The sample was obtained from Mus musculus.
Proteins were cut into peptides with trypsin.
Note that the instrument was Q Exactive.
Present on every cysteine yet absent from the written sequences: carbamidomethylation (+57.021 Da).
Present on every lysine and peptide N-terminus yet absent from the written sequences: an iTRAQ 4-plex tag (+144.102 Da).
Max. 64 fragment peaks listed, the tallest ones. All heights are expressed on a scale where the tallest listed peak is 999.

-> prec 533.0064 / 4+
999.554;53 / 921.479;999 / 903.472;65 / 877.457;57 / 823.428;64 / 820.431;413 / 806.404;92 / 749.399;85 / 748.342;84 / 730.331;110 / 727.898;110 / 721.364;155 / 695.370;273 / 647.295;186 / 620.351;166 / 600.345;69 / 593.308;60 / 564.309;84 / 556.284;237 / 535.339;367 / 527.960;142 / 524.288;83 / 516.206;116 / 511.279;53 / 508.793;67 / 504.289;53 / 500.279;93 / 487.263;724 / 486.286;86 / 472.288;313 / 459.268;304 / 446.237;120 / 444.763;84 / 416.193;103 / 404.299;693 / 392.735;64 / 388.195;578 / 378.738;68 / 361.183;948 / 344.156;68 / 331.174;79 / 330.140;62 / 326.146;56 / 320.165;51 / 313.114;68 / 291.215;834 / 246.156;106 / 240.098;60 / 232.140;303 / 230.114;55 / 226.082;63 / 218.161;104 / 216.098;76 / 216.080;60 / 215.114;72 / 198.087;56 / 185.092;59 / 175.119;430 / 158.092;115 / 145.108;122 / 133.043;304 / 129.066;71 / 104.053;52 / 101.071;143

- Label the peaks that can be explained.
  291.215 → y1+ +K
404.299 → y2+ +L
535.339 → y3+ +M
695.370 → y4+ +C
823.428 → y5+ +Q
331.174 → b2+ +GE
388.195 → b3+ +G
487.263 → b4+ +V
647.295 → b5+ +C
748.342 → b6+ +T
806.404 → y5-NH3+
730.331 → b6-H2O+
459.268 → a4+
326.146 → int TQN-H2O
330.140 → int QNS
344.156 → int TQN
101.071 → immonium Q
104.053 → immonium M
133.043 → immonium C(cam)
145.108 → intact tag

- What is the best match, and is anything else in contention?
  GEGVCTTQNSQQCMLK (high)

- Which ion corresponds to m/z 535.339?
  The annotation at m/z 535.339 is y3+, which stands for the last 3 residues (MLK), charge 1+.

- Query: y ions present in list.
  y1, y2, y3, y4 and y5.